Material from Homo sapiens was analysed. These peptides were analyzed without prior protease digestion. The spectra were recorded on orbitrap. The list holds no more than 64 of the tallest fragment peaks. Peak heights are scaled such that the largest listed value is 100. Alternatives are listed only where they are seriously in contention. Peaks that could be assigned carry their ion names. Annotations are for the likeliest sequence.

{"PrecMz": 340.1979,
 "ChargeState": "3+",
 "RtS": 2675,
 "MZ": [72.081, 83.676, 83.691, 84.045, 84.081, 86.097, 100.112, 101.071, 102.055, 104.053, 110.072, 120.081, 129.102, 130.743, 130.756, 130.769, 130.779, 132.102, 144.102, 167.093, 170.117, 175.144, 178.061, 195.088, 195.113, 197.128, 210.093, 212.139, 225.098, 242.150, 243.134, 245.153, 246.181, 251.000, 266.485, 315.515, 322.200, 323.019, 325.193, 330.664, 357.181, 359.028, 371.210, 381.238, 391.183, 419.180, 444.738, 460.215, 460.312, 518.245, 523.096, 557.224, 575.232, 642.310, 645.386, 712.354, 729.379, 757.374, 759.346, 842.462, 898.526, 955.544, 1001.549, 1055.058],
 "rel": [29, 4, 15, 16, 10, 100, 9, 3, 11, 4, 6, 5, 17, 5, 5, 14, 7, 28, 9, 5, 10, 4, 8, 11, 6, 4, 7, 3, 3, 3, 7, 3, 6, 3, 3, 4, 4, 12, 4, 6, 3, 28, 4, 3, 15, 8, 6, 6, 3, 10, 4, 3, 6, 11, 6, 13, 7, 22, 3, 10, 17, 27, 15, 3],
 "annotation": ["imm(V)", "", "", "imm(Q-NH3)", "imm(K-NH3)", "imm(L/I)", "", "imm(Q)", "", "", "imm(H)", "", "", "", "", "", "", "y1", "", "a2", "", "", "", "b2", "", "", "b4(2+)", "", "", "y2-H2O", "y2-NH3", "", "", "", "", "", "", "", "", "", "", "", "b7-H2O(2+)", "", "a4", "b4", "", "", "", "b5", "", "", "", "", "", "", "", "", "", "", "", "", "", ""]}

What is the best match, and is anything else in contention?
GHSHVKLQL [99%]